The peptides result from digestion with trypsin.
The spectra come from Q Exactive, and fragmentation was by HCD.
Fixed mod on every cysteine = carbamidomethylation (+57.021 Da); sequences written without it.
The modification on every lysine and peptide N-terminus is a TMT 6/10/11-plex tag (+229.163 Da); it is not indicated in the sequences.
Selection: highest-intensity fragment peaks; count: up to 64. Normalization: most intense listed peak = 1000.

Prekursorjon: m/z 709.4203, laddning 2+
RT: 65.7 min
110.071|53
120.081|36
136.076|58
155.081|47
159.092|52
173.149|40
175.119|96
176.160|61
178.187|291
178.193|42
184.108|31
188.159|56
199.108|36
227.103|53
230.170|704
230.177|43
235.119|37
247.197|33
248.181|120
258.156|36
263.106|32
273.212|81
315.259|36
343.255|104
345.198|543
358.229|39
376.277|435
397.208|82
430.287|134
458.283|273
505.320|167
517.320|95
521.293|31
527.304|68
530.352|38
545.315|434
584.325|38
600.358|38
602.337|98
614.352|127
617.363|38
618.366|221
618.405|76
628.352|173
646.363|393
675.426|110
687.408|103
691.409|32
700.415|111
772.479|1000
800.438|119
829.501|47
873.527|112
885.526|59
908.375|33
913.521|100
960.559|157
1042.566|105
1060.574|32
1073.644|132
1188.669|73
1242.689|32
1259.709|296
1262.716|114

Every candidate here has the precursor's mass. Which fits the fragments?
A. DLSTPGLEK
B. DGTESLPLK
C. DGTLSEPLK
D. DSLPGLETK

Option: A; peptide: DLSTPGLEK. Match counts for b and y ions: 15 for A, 5 for B, 6 for C and 6 for D.

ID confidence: near certain
Peak assignments:
155.081,int(PG)
199.108,int(TP)
230.170,whole tag
345.198,b1
376.277,y1
397.208,int(PGLE)
430.287,a2
458.283,b2
505.320,y2
517.320,a3
527.304,b3-18
545.315,b3
618.366,a4
618.405,y3
628.352,b4-18
646.363,b4
675.426,y4
700.415,p-18^2+
772.479,y5
800.438,b6
873.527,y6
885.526,a7
913.521,b7
960.559,y7
1042.566,b8
1073.644,y8